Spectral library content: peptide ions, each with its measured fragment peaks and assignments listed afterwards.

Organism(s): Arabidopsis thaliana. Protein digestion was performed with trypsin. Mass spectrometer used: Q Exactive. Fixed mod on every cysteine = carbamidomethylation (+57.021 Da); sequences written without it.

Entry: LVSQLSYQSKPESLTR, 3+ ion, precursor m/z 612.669
(476.289,567) y4
(514.278,613) y9-18(2+)
(523.283,274) y9(2+)
(551.283,201)
(561.268,298)
(579.284,174)
(590.328,132)
(603.334,921)
(604.821,1132) y10(2+)
(639.322,302) y11-18(2+)
(648.339,3083) y11(2+)
(685.342,140) y6-17
(695.867,285) y12-18(2+)
(702.376,5747) y6
(704.874,3638) y12(2+)
(707.339,135)
(760.394,1382) y13-17(2+)
(768.909,919) y13(2+)
(776.415,142)
(783.394,333)
(785.899,316)
(794.890,262)
(803.416,1193) y14-18(2+)
(805.439,446)
(812.421,10000) y14(2+)
(817.414,276)
(830.475,1178) y7
(834.411,182)
(861.950,1285) y15(2+)
(870.494,632)
(899.506,227) y8-18
(917.509,2954) y8
(960.469,176)
(969.556,181)
(976.530,228)
(1028.540,419) y9-17
(1045.568,2240) y9
(1056.585,697)
(1127.635,417)
(1208.631,1957) y10
(1277.648,519) y11-18
(1295.662,3455) y11
(1408.754,1295) y12
P(correct): 99%